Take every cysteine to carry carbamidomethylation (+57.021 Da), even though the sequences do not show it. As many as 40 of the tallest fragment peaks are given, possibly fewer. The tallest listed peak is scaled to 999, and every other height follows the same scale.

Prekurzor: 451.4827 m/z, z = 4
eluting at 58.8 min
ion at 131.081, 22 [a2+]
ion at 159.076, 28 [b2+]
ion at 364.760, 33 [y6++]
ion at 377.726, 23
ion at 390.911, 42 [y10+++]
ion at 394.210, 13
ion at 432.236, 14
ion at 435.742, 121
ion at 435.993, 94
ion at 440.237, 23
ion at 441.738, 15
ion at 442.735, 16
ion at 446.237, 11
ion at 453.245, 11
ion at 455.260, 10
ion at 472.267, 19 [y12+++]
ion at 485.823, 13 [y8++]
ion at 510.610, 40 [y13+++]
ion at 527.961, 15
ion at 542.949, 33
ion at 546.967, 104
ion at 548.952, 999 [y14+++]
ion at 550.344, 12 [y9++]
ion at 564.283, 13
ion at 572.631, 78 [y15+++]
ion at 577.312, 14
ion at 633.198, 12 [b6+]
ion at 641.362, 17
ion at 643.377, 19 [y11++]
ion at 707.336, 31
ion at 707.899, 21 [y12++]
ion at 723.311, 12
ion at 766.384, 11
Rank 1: SADDEDAELEKRLAKL
Posterior probability: 99%
Mods: none
Precursor mass error: -2.3 ppm
Bond coverage: 9 of 15
Taxon: Chlamydomonas reinhardtii
Cleavage: one end was not made by the enzyme
Order taken from the database: L9-E10, K11-L16

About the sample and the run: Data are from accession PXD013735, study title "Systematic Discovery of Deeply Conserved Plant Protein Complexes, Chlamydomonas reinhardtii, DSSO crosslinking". Origin (species): Chlamydomonas reinhardtii. Native lysate fractionated on BioSep SEC-s-4000; fractions crosslinked with 0.5 mM DSSO for 1 h, ultrafiltered, reduced/alkylated, digested with trypsin or chymotrypsin, C18 desalted; Orbitrap Fusion Lumos, 135 min data-dependent MS2 (CID) and MS3 (HCD) crosslink method. Sample details: run type: fraction series; strain: UTEX 90; material: whole-cell native extract; treatment: DSSO crosslinking (0.5 mM, 1 hour); extract: size exclusion chromatography fraction of native extract; fraction: SEC fraction 6. The peptides come from proteins digested with chymotrypsin. Peptides were fragmented with CID and the spectra were recorded on Orbitrap Fusion Lumos.